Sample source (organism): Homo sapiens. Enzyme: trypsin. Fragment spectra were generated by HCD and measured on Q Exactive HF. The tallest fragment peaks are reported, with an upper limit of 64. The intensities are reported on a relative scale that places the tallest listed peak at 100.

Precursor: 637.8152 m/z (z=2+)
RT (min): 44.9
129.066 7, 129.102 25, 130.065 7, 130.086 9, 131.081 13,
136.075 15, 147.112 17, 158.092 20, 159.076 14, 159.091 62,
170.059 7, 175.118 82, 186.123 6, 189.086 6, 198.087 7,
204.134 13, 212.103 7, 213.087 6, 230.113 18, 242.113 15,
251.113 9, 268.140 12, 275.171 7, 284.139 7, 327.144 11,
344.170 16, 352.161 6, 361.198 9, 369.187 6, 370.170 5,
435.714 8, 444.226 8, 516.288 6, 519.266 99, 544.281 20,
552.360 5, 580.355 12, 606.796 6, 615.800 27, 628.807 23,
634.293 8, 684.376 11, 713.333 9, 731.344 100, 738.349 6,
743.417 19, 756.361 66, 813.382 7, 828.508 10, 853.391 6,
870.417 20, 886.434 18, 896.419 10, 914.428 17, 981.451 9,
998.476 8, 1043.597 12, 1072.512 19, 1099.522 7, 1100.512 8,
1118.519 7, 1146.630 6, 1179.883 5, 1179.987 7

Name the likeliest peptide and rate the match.
ASTQRPDGTWR (confidence 99%)

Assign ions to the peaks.
a2 = 131.081, y1-NH3 = 158.092, b2 = 159.076, immonium W = 159.091, y1 = 175.118, int. ST = 189.086, int. TQ-H2O = 212.103, int. PD = 213.087, int. TQ = 230.113, b3-H2O = 242.113, y2-NH3 = 344.170, y2 = 361.198, int. RPD = 369.187, b4-H2O = 370.170, y7-NH3²⁺ = 435.714, y7²⁺ = 444.226, a5 = 516.288, y4 = 519.266, b5 = 544.281, prec-H2O²⁺ = 628.807, y5 = 634.293, y6-H2O = 713.333, y6 = 731.344, b7-H2O = 738.349, b7 = 756.361, b8 = 813.382, y7-NH3 = 870.417, a9 = 886.434, b9-H2O = 896.419, b9 = 914.428, y8-NH3 = 998.476, a10 = 1072.512, y9-NH3 = 1099.522, b10 = 1100.512

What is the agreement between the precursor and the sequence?
Referenced to the computed m/z of 637.8154, the error is -0.4 ppm.

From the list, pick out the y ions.
y1, y2, y4, y5, y6 and y7.

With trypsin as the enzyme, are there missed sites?
No site was missed.